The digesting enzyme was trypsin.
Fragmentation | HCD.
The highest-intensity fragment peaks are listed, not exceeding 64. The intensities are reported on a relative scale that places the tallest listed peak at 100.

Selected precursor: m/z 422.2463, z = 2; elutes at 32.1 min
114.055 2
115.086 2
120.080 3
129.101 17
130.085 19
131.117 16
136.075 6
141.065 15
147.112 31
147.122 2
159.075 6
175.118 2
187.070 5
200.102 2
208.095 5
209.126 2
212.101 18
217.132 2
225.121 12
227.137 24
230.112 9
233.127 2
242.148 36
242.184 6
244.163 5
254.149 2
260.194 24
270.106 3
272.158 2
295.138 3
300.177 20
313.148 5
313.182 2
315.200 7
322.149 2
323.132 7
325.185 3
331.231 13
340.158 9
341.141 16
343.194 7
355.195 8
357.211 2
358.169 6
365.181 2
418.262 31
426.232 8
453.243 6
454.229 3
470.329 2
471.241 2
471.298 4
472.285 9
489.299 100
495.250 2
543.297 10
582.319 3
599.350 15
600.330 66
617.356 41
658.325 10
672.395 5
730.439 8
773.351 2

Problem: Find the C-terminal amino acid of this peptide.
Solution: Residue: lysine (K).

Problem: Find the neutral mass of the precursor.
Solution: With 1.00728 as the proton mass, (m/z − 1.00728) × 2 = 842.478 Da.

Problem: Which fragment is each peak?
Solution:
y1	147.112
y2	260.194
y3	331.231
y4	418.262
y5	489.299
y6	617.356
y7	730.439
b1	114.055
b2	227.137
b3	355.195
b4	426.232
y1-H2O	129.101
y1-NH3	130.085
y2-H2O	242.184
y6-H2O	599.350
y6-NH3	600.330
y6-H2O++	300.177
y7-NH3++	357.211
b2-H2O	209.126
b5-H2O	495.250
int AS-H2O	141.065
int AS	159.075
int QA	200.102
int ASA-H2O	212.101
int ASA	230.112
int LQ	242.148
int SAL-H2O	254.149
int SAL	272.158
int LQA	313.182
int ASAL	343.194
int QASA	358.169

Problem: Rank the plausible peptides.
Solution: [Acetyl]-ALQASALK
Probability correct: 0.99
Other candidates: none close

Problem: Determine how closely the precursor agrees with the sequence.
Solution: Calculation gives m/z 422.2504, hence an error of -9.6 ppm.

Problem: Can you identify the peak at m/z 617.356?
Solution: m/z 617.356, ion y6, the last 6 residues (QASALK), charge 1+.

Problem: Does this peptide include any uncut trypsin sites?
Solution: No.

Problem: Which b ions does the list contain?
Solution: b1, b2, b3 and b4.